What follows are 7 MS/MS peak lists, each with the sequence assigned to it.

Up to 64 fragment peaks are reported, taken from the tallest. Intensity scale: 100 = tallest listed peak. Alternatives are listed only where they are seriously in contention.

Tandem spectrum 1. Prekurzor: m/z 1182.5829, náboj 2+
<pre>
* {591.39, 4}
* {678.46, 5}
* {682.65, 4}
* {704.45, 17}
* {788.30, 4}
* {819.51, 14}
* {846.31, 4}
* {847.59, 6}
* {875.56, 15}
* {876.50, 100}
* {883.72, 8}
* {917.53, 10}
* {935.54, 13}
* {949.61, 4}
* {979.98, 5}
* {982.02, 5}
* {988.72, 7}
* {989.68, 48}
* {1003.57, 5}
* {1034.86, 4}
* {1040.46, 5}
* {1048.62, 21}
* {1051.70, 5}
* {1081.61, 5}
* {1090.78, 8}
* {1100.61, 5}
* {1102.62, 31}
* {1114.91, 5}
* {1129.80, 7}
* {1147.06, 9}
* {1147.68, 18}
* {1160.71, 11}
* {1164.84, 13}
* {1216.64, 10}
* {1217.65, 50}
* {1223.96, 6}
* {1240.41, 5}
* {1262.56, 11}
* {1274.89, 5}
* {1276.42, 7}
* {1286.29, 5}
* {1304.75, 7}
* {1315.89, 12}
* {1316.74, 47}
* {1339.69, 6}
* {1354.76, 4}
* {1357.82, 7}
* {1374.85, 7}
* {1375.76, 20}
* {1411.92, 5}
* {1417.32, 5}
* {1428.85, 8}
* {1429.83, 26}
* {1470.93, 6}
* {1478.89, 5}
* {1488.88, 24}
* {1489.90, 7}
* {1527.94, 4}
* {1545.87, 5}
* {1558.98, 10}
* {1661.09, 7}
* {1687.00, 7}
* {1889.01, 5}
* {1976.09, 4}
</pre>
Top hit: ALGFSSDQEIVDLLGDNEYLR[Label:13C(6)15N(4)]
Confidence: 99%
Fragment annotation: 704.45 y5; 819.51 y6 +D; 876.50 y7 +G; 989.68 y8 +L; 1102.62 y9 +L; 1217.65 y10 +D; 1316.74 y11 +V; 1429.83 y12 +I; 1558.98 y13 +E; 1687.00 y14 +Q; 1889.01 y16 +SD; 1976.09 y17 +S; 988.72 y17²⁺; 1090.78 y19²⁺ +GF; 1147.06 y20²⁺ +L; 678.46 b7; 935.54 b9 +QE; 1048.62 b10 +I; 1147.68 b11 +V; 1262.56 b12 +D; 1375.76 b13 +L; 1488.88 b14 +L; 1545.87 b15 +G; 1411.92 y12-H2O; 788.30 b8-H2O; 917.53 b9-H2O; 1357.82 b13-H2O; 1470.93 b14-H2O; 1527.94 b15-H2O; 1489.90 b14+i

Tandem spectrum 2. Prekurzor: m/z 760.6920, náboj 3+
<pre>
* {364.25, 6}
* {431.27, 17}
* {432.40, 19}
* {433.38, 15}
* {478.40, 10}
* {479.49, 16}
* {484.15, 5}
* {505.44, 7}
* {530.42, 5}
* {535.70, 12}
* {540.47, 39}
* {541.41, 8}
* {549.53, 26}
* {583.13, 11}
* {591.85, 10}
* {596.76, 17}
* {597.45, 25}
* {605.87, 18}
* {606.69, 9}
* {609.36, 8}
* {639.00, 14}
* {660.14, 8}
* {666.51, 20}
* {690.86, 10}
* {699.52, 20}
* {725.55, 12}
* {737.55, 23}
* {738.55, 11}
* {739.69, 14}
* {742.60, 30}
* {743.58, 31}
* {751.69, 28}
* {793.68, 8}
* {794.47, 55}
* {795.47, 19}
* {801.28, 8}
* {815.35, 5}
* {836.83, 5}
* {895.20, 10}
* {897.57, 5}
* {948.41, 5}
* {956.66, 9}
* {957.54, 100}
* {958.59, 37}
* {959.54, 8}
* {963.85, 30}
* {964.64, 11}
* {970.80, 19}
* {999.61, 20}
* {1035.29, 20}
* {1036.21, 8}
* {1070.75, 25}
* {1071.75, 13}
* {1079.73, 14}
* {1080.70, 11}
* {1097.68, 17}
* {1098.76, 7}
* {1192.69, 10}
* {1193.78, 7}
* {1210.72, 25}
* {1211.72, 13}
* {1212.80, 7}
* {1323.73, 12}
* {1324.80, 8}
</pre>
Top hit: AIVAHC[Carbamidomethyl]EDNSLIYGGAMHEGK[Label:13C(6)15N(2)]
Confidence: 99%
Fragment annotation: 478.40 y4; 609.36 y5 +M; 737.55 y7 +GA; 794.47 y8 +G; 957.54 y9 +Y; 479.49 y9²⁺; 1070.75 y10 +I; 815.35 y15²⁺; 895.20 y16²⁺ +C[Carbamidomethyl]; 963.85 y17²⁺ +H; 666.51 y18³⁺ +A; 699.52 y19³⁺ +V; 1097.68 b10; 549.53 b10²⁺; 1210.72 b11 +L; 605.87 b11²⁺; 1323.73 b12 +I; 801.28 b15²⁺ +YGG; 836.83 b16²⁺ +A; 970.80 b18²⁺ +MH; 1035.29 b19²⁺ +E; 540.47 b10-H2O²⁺; 1192.69 b11-H2O; 738.55 y7+i; 795.47 y8+i; 958.59 y9+i; 1071.75 y10+i; 1098.76 b10+i; 1193.78 b11-H2O+i; 1211.72 b11+i; 1324.80 b12+i

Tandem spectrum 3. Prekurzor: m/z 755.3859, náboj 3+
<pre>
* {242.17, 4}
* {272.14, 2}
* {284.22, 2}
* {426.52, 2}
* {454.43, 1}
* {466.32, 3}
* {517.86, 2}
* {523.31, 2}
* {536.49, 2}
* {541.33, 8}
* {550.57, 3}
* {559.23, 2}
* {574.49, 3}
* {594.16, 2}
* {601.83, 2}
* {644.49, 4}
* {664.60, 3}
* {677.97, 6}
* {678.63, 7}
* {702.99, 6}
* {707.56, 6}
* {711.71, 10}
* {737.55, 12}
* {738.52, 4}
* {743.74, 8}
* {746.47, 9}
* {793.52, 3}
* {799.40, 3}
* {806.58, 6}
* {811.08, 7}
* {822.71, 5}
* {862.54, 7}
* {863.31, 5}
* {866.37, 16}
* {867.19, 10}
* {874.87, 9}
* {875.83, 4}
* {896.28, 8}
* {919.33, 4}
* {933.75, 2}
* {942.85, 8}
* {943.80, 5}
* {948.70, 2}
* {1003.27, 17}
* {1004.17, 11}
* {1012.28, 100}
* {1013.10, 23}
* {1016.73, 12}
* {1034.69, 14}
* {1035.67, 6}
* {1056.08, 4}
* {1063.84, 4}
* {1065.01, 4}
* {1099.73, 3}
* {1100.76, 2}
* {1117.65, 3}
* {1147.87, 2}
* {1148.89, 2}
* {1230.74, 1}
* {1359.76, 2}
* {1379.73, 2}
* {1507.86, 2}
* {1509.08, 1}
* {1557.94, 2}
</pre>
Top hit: MTFK[Label:13C(6)15N(2)]QEENTIEVVR[Label:13C(6)15N(4)]PSDSK[Label:13C(6)15N(2)]
Confidence: 99%
Fragment annotation: 242.17 y2 +SK[Label:13C(6)15N(2)]; 541.33 y5 +PSD; 707.56 y6 +R[Label:13C(6)15N(4)]; 806.58 y7 +V; 1034.69 y9 +EV; 517.86 y9²⁺; 1147.87 y10 +I; 574.49 y10²⁺; 746.47 y13²⁺ +ENT; 811.08 y14²⁺ +E; 874.87 y15²⁺ +Q; 942.85 y16²⁺ +K[Label:13C(6)15N(2)]; 1016.73 y17²⁺ +F; 644.49 b5; 1117.65 b9; 1230.74 b10 +I; 1359.76 b11 +E; 1557.94 b13 +VV; 862.54 b14²⁺ +R[Label:13C(6)15N(4)]; 1012.28 b17²⁺ +PSD; 737.55 y13-H2O²⁺; 1003.27 b17-H2O²⁺; 866.37 y15-H2O²⁺ or y15-NH3²⁺; 1035.67 y9+i; 1148.89 y10+i

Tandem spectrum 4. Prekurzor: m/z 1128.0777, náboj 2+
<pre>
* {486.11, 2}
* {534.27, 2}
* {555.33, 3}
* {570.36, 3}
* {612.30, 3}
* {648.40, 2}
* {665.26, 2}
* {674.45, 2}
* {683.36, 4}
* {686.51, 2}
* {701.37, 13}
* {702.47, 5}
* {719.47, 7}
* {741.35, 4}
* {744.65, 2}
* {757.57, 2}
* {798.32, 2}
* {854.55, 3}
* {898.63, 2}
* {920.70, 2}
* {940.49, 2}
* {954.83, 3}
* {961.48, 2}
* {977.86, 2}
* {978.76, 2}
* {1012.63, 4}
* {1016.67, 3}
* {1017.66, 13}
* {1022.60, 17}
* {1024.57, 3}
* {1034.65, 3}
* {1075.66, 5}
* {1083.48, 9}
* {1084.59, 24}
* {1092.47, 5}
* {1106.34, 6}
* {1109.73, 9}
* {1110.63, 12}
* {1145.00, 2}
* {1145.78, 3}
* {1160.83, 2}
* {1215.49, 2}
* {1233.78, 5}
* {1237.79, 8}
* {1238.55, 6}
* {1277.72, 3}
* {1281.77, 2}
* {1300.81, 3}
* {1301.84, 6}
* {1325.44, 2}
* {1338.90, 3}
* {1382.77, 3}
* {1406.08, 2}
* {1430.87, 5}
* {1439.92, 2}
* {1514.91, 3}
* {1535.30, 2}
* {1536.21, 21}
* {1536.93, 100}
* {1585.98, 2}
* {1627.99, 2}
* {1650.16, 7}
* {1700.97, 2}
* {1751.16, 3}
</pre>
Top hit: MASSQTIPTTSQPAIGEWITK[Label:13C(6)15N(2)]
Confidence: 99%
Fragment annotation: 555.33 y4; 741.35 y6 +GE; 854.55 y7 +I; 1022.60 y9 +PA; 1237.79 y11 +SQ; 1338.90 y12 +T; 1536.93 y14 +PT; 1650.16 y15 +I; 1751.16 y16 +T; 719.47 b7; 1233.78 b12; 1514.91 b15 +PAI; 1700.97 b17 +GE; 701.37 b7-H2O

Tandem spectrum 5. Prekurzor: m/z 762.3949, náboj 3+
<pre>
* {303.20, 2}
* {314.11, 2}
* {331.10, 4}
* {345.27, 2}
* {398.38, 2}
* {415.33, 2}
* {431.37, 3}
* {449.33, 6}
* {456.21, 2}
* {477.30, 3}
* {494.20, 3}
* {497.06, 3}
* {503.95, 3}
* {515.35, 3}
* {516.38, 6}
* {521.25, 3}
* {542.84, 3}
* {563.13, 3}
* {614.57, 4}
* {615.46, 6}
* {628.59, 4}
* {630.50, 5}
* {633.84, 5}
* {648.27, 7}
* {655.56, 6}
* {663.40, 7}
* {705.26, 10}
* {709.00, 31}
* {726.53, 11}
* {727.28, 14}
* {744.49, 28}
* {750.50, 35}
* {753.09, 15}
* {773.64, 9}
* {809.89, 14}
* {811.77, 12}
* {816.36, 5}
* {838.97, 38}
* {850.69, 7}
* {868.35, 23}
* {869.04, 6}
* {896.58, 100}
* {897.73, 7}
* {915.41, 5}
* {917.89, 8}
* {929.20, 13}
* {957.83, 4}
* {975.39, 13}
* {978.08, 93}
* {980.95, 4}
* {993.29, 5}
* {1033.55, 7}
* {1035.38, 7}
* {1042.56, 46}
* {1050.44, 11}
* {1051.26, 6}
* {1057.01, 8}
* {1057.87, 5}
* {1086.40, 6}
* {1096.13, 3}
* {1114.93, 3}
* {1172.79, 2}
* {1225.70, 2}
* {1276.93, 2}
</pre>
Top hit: SNEYDMEPLILTLK[Label:13C(6)15N(2)]PGASYK[Label:13C(6)15N(2)]
Confidence: 90%
Fragment annotation: 630.50 y6; 709.00 y13²⁺; 773.64 y14²⁺ +E; 838.97 y15²⁺ +M; 896.58 y16²⁺ +D; 978.08 y17²⁺ +Y; 1042.56 y18²⁺ +E; 331.10 b3 +SNE; 494.20 b4 +Y; 515.35 y5-H2O; 314.11 b3-NH3; 975.39 b18-H2O²⁺; 1057.01 b19-H2O²⁺; 303.20 a3; 868.35 b15-H2O²⁺ or b15-NH3²⁺

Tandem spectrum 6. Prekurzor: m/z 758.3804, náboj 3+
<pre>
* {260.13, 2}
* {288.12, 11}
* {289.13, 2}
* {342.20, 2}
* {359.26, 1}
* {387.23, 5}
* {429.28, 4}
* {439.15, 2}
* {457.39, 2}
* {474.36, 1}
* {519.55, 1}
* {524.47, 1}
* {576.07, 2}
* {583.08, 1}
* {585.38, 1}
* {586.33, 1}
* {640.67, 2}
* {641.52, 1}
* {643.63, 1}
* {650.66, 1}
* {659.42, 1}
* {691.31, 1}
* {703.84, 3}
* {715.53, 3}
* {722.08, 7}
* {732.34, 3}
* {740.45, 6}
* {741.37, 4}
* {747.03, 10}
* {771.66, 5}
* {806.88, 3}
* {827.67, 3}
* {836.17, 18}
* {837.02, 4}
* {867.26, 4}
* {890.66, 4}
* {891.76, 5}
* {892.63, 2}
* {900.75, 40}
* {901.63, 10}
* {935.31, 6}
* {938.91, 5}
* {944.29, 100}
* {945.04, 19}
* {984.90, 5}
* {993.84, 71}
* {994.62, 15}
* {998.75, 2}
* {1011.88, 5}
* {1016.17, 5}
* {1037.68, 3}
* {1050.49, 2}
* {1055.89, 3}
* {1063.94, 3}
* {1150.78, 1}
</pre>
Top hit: [Delta:H(2)C(2)]-FNVSEEVYEIFQNTMLKR
Confidence: 85%
Other candidates: another sequence or form 15%
Fragment annotation: 890.66 y7; 1037.68 y8 +F; 576.07 y9²⁺ +I; 722.08 y11²⁺ +YE; 771.66 y12²⁺ +V; 836.17 y13²⁺ +E; 900.75 y14²⁺ +E; 944.29 y15²⁺ +S; 993.84 y16²⁺ +V; 288.12 b2 +[Delta:H(2)C(2)]-FN; 387.23 b3 +V; 732.34 b6 +SEE

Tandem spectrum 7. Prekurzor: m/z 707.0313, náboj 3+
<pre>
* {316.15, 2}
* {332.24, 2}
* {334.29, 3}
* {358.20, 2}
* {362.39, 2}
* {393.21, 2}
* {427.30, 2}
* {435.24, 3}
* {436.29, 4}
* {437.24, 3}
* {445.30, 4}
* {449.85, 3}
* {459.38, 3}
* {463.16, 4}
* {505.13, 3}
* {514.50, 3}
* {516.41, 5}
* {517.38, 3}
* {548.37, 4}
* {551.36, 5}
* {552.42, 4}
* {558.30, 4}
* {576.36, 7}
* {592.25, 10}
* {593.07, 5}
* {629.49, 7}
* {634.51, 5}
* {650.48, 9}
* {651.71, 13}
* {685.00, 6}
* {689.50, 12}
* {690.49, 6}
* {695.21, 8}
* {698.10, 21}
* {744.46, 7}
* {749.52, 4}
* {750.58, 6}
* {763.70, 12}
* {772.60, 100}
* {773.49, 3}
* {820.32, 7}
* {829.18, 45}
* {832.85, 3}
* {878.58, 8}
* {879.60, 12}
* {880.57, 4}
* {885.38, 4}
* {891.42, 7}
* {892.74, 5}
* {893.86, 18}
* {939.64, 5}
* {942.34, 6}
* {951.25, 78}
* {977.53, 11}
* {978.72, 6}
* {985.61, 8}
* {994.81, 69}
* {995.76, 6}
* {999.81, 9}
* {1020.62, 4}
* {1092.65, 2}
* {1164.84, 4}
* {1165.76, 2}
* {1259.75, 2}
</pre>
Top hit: MSDEILQQFEAVK[Label:13C(6)15N(2)]DDK[Label:13C(6)15N(2)]AK[Label:13C(6)15N(2)]
Confidence: 99%
Fragment annotation: 362.39 y3 +K[Label:13C(6)15N(2)]AK[Label:13C(6)15N(2)]; 592.25 y5 +DD; 514.50 y9²⁺; 651.71 y11²⁺ +QF; 772.60 y13²⁺ +LQ; 829.18 y14²⁺ +I; 893.86 y15²⁺ +E; 951.25 y16²⁺ +D; 994.81 y17²⁺ +S; 334.29 b3 +MSD; 463.16 b4 +E; 576.36 b5 +I; 689.50 b6 +L; 1092.65 b9 +QQF; 879.60 b15²⁺; 459.38 y4-H2O; 763.70 y13-H2O²⁺; 985.61 y17-H2O²⁺; 445.30 b4-H2O; 558.30 b5-H2O; 593.07 y5+i; 690.49 b6+i

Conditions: Species sampled: Staphylococcus aureus subsp. aureus str. Newman. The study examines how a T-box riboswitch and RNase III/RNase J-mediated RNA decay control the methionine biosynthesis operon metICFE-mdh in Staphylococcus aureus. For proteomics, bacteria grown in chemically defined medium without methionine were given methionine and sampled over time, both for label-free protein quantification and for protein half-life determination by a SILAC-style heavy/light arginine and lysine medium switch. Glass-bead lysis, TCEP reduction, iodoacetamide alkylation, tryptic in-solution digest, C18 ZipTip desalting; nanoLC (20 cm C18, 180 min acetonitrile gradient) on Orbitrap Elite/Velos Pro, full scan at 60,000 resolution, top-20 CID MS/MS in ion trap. Proteolytic enzyme: trypsin. Fragment masses are of low resolution, good to about 0.5 m/z.